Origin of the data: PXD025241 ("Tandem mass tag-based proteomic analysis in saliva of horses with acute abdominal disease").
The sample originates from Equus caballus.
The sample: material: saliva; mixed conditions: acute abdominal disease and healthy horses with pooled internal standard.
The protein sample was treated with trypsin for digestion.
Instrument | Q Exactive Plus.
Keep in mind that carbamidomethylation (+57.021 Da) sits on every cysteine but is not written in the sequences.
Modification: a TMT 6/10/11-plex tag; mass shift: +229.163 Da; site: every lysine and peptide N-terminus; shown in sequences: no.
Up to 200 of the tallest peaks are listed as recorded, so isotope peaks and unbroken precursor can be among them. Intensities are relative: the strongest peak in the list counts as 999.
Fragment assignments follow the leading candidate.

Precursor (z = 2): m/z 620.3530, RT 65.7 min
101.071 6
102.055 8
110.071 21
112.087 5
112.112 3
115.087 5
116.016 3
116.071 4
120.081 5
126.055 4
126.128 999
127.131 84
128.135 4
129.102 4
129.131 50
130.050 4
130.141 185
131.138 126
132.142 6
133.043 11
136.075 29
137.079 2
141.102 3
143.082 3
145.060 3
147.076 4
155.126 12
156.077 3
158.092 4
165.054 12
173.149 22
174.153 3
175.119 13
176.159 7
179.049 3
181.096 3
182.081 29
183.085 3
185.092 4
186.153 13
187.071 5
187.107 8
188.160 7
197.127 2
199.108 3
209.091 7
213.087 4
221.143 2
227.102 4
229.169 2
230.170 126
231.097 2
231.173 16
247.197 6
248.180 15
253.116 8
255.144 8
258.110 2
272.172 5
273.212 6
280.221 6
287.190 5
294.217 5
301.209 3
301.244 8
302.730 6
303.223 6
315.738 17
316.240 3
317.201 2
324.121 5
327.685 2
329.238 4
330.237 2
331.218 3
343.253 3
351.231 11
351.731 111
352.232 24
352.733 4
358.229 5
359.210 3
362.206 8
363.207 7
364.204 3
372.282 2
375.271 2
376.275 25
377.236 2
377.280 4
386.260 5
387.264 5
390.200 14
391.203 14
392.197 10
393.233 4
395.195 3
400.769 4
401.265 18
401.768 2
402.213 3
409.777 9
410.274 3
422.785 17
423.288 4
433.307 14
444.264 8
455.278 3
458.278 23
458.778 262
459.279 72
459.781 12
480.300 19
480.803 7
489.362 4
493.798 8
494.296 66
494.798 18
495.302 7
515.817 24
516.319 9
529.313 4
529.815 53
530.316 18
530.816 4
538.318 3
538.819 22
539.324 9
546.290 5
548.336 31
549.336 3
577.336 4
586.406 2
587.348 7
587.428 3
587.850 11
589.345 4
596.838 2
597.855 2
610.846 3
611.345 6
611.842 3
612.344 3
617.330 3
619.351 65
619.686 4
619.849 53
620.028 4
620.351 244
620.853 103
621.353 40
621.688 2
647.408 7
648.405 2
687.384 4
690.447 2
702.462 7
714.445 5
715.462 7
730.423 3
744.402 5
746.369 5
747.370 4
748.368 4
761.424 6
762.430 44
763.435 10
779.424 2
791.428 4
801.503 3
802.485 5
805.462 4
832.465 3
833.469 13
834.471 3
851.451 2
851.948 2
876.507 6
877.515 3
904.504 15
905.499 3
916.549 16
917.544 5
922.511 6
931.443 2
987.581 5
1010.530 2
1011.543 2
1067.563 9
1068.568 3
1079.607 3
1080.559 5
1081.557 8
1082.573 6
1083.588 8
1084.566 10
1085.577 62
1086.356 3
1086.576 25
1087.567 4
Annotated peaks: 126.128: reporter ion, 127.131: reporter ion, 128.135: reporter ion, 129.131: reporter ion, 130.141: reporter ion, 131.138: reporter ion, 132.142: reporter ion 13C, 136.075: Y immonium, 137.079: Y immonium 13C, 182.081: y1+, 183.085: y1+ 13C, 230.170: intact tag, 231.173: intact tag 13C, 253.116: y2+, 258.110: internal DAA, 458.778: b4++, 459.279: b4++ 13C, 459.781: b4++ 13C2, 494.296: b5++, 494.798: b5++ 13C, 495.302: b5++ 13C2, 529.815: b6++, 530.316: b6++ 13C, 530.816: b6++ 13C2, 587.428: b1+, 611.345: parent-H2O++, 611.842: parent-H2O++ 13C, 612.344: parent-H2O++ 13C2, 620.351: parent++, 620.853: parent++ 13C, 621.353: parent++ 13C2, 916.549: b4+, 917.544: b4+ 13C, 987.581: b5+
Rank 1: KDVDAAY [0.75] or anything else [0.25]
Observed mass: 1238.691 Da